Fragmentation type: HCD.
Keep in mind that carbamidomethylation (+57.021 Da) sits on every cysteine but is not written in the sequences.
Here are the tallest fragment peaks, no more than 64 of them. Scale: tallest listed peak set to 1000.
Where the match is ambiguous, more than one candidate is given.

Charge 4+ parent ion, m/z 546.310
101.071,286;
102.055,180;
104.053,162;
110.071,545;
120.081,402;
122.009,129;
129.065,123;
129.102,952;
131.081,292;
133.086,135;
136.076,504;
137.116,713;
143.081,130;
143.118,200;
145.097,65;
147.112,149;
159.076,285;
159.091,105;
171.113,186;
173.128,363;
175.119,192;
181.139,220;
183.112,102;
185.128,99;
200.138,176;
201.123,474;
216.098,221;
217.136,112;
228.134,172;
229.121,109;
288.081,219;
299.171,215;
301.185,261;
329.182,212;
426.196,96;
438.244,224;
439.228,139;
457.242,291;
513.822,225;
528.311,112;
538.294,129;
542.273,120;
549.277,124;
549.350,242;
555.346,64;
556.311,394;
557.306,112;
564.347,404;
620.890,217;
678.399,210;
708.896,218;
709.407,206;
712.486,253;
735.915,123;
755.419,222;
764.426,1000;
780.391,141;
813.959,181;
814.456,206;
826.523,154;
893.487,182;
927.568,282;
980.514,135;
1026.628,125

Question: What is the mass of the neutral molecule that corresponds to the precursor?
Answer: Take the m/z, subtract 1.00728, multiply what remains by 4, and you get 2181.211 Da.

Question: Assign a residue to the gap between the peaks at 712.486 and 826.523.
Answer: The separation is 114.037, consistent with asparagine (N) at residue mass 114.043.

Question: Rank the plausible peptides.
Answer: SAGIQVVGDDLTVTNPKRIAK
Assignment confidence: 0.99
Also possible: none in contention

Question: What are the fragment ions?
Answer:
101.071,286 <Imm-Q>;
102.055,180 <?>;
104.053,162 <?>;
110.071,545 <?>;
120.081,402 <?>;
122.009,129 <?>;
129.065,123 <?>;
129.102,952 <y1-H2O>;
131.081,292 <a2>;
133.086,135 <?>;
136.076,504 <?>;
137.116,713 <?>;
143.081,130 <?>;
143.118,200 <?>;
145.097,65 <?>;
147.112,149 <y1>;
159.076,285 <b2>;
159.091,105 <?>;
171.113,186 <?>;
173.128,363 <?>;
175.119,192 <?>;
181.139,220 <?>;
183.112,102 <?>;
185.128,99 <?>;
200.138,176 <y2-H2O>;
201.123,474 <y2-NH3>;
216.098,221 <b3>;
217.136,112 <?>;
228.134,172 <?>;
229.121,109 <?>;
288.081,219 <internal GDD>;
299.171,215 <internal GIQ>;
301.185,261 <a4>;
329.182,212 <b4>;
426.196,96 <?>;
438.244,224 <?>;
439.228,139 <b5-H2O>;
457.242,291 <b5>;
513.822,225 <y9++>;
528.311,112 <a6>;
538.294,129 <b6-H2O>;
542.273,120 <?>;
549.277,124 <?>;
549.350,242 <?>;
555.346,64 <y10-H2O++>;
556.311,394 <b6>;
557.306,112 <?>;
564.347,404 <y10++>;
620.890,217 <y11++>;
678.399,210 <y12++>;
708.896,218 <?>;
709.407,206 <?>;
712.486,253 <y6>;
735.915,123 <y13++>;
755.419,222 <y14-H2O++>;
764.426,1000 <y14++>;
780.391,141 <?>;
813.959,181 <y15++>;
814.456,206 <y15++ isotope>;
826.523,154 <y7>;
893.487,182 <?>;
927.568,282 <y8>;
980.514,135 <?>;
1026.628,125 <?>

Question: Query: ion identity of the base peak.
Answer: What appears at m/z 764.426 is y14++, namely the last 14 residues (GDDLTVTNPKRIAK), charge 2+.

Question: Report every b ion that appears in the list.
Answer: b2, b3, b4, b5 and b6.

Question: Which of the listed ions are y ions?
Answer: y1, y6, y7, y8, y9, y10, y11, y12, y13, y14 and y15.

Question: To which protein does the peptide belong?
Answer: Alpha-enolase (ENO1, P06733), residues 310 to 330.